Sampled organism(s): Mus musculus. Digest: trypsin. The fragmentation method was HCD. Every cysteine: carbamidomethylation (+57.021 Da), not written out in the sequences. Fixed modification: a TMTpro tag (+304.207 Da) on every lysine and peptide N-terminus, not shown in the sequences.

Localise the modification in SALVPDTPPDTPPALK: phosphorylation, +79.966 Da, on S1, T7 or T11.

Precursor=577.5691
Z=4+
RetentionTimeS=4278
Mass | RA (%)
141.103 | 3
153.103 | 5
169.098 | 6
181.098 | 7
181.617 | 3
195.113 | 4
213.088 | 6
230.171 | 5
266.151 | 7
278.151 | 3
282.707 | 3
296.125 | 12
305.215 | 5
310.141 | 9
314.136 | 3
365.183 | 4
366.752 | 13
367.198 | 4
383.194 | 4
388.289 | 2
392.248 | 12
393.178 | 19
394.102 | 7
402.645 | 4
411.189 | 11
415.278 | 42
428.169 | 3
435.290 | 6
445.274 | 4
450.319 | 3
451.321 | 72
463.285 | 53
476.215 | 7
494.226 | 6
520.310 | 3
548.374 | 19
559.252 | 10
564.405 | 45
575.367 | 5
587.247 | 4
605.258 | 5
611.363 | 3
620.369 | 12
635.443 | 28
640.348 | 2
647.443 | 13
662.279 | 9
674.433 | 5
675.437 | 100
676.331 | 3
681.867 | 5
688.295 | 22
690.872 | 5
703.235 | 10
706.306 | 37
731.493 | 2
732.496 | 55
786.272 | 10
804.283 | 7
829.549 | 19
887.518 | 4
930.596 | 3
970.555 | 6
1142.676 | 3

T7 is the site: SALVPDT[Phospho]PPDTPPALK. Putting the modification on T7 matches y9^2 at 620.369, y6 at 930.596 and y8 at 1142.676; putting it on T11 does not. The evidence from b1 at 392.248, b2 at 463.285 and b4 at 675.437 fits T7 and not S1.

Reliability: 0.99
Annotated peaks:
- b4, 675.44
- y1, 451.32
- y4, 732.50
- b2, 463.29
- y2, 564.41
- y5^2, 415.28
- y3, 635.44
- a3, 548.37
- y5, 829.55
- y4^2, 366.75
- a4, 647.44
- b1, 392.25
- int(PDT-18), 296.13
- y9^2, 620.37
- int(PPDT), 411.19
- int(PDT[Phospho]PPD), 703.24
- int(PPD), 310.14
- int(PPA), 266.15
- int(PDT[Phospho]), 394.10
- int(PD), 213.09
- b7-98, 970.56
- a2, 435.29
- int(PA), 169.10
- whole tag, 305.22
- b6, 887.52
- int(PP), 195.11
- int(TPPA), 367.20
- b2-18, 445.27
- y6, 930.60
- int(PA-28), 141.10
- int(PDT), 314.14
- y2^2, 282.71
- y9-18^2, 611.36
- y8, 1142.68